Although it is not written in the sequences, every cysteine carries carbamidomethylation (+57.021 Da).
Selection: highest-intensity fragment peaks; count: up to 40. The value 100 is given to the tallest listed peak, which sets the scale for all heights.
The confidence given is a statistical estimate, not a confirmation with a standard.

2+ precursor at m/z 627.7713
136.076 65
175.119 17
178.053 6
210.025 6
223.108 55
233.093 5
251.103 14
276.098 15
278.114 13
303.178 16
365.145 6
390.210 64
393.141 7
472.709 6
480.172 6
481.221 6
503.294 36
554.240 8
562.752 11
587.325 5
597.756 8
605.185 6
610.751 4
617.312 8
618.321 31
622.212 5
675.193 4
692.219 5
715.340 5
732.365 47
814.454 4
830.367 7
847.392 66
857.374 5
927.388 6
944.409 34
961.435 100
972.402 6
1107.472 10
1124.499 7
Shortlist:
  (carb)-SYNDNDLSQR, fairly high, 90%
Modifications: carbamylation on the N-terminus; Elemental formula: C49H75N17O22; Matched intensity: 78%; Protein match: glutamine synthetase (glnA, A0A916NW37); Location: 473-482; Species: Dehalococcoides mccartyi
Fragment assignments: 175.119 is y1, 303.178 is y2, 390.210 is y3, 503.294 is y4, 618.321 is y5, 732.365 is y6, 847.392 is y7, 961.435 is y8, 481.221 is y8++, 1124.499 is y9, 562.752 is y9++, 715.340 is y6-NH3, 830.367 is y7-NH3, 944.409 is y8-NH3, 472.709 is y8-NH3++, 1107.472 is y9-NH3, 554.240 is y9-NH3++, 276.098 is b2-H2O, 278.114 is int(YN), 393.141 is int(YND), 136.076 is imm. Y

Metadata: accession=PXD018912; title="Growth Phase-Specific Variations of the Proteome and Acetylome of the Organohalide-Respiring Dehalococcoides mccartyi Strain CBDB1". Organism of origin: Dehalococcoides mccartyi CBDB1. Experimental condition: strain: CBDB1; material: cells; medium: carbonate-buffered synthetic medium with acetate, hydrogen and 1,2,3-trichlorobenzene. Proteolytic enzyme: trypsin.